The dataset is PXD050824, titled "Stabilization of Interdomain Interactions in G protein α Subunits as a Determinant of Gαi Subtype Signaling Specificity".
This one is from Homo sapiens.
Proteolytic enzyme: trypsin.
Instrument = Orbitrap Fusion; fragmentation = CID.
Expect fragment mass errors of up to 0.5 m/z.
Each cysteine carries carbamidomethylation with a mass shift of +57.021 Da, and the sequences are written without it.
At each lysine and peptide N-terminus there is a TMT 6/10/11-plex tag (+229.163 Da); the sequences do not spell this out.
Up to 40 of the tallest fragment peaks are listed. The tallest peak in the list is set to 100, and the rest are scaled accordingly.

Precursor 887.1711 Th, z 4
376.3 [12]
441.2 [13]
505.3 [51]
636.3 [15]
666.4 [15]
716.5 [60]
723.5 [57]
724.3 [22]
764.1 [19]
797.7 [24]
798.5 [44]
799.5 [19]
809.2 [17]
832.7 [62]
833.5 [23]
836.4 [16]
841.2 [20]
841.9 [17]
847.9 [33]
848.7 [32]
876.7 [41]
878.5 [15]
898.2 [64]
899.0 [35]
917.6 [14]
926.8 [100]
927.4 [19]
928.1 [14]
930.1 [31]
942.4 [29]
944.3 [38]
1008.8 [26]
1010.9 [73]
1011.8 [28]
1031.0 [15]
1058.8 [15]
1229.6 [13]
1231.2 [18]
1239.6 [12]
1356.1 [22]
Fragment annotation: y1+ +K at 376.3 | y2+ +E at 505.3 | y3+ +M at 636.3 | y4+ +S at 723.5 | y5+ +L at 836.4 | y11++ at 764.1 | y13++ +PA at 847.9 | y14++ +G at 876.7 | b11++ at 716.5 | b14++ +YSI at 898.2 | b15++ +G at 926.8 | b17++ +PA at 1010.9 | b23++ at 1356.1 | b15-H2O++ at 917.6 | y4+ iso1 at 724.3
Peptide: N[Deamidated]SMHVDMADEAYSIGPAPSQQSYLSMEK (0.75)